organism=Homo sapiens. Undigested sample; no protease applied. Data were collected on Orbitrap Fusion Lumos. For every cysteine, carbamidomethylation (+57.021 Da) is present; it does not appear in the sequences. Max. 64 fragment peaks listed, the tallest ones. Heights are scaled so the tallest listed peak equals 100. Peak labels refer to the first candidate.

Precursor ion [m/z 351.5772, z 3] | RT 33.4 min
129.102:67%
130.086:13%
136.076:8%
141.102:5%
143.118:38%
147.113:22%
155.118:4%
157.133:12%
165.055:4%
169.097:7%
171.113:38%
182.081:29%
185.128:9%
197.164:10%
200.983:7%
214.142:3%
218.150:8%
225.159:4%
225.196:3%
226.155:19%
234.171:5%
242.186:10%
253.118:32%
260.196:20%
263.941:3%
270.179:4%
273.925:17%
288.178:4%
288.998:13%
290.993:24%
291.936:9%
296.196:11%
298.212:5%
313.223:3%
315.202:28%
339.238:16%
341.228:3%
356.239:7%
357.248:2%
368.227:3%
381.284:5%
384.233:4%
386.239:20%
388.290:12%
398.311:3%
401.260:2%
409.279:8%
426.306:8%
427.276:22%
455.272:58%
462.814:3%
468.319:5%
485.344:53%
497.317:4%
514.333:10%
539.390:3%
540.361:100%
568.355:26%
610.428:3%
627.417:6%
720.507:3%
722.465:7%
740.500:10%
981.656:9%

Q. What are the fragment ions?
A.
mz,ion
147.113,y1
218.150,y2
315.202,y3
386.239,y4
514.333,y5
627.417,y6
740.500,y7
462.814,y9 2+
242.186,b2
313.223,b3
426.306,b4
539.390,b5
129.102,y1-H2O
130.086,y1-NH3
368.227,y4-H2O
225.159,b2-NH3
296.196,b3-NH3
409.279,b4-NH3
720.507,b7-H2O
398.311,a4

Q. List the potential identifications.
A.
- KLALLKAPAK, probability 0.99

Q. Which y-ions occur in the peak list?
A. y1, y2, y3, y4, y5, y6, y7 and y9.

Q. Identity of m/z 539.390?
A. Peak m/z 539.390 -> b5: the first 5 residues (KLALL), charge 1+.

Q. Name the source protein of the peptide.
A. Leydig cell tumor 10 kDa protein homolog (C19orf53, Q9UNZ5), residues 76 to 85.

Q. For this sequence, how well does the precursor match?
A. m/z (calc) = 351.5779; error = -1.9 ppm.